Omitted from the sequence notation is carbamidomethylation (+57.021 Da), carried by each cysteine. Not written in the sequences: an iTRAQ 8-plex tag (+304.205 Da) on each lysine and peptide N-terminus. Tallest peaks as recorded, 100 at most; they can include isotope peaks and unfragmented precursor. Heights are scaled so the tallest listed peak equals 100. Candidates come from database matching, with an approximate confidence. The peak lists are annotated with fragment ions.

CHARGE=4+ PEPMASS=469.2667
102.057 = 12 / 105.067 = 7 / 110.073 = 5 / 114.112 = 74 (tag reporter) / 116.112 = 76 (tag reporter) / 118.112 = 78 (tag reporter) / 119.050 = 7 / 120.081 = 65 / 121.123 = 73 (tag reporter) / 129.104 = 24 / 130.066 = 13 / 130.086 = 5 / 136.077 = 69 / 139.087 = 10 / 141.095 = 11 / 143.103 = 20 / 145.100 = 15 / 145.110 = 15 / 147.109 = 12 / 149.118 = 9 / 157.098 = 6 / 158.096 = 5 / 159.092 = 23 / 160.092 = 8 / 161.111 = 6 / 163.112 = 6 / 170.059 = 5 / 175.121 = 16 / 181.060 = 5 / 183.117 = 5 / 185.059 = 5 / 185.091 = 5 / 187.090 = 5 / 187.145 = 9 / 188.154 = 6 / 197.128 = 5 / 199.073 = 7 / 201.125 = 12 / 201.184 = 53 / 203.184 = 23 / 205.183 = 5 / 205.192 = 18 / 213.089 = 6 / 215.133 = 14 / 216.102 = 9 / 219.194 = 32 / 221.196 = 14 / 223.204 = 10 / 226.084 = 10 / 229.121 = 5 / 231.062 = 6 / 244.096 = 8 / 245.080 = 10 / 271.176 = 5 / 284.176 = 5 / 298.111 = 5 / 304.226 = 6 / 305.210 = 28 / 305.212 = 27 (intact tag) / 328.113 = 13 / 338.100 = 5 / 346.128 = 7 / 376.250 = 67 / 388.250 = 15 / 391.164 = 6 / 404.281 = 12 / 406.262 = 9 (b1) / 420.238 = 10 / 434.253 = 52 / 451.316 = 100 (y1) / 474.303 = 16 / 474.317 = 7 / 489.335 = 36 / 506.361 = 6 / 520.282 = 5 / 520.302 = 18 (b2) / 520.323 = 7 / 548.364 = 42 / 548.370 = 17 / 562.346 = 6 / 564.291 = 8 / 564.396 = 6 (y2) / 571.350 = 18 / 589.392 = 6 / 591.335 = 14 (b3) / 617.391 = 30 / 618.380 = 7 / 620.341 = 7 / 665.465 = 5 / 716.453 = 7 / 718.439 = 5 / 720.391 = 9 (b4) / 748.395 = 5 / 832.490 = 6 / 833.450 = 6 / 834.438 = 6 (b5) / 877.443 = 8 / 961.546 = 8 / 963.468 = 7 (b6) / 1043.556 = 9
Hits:
1. TNAENEFVTIK: good, 90%
Modified residues: only the fixed ones; Elemental formula: C69[13C]14H136N20[15N]2O26; Mass error: -1.6 ppm; Explained intensity: 30%; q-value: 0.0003

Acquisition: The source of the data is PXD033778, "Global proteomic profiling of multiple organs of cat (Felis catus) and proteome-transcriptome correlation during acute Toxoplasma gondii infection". This sample is of Felis catus origin. Sample conditions: time: 7 days post-infection. The digest was prepared with trypsin. Data acquired on TripleTOF 5600.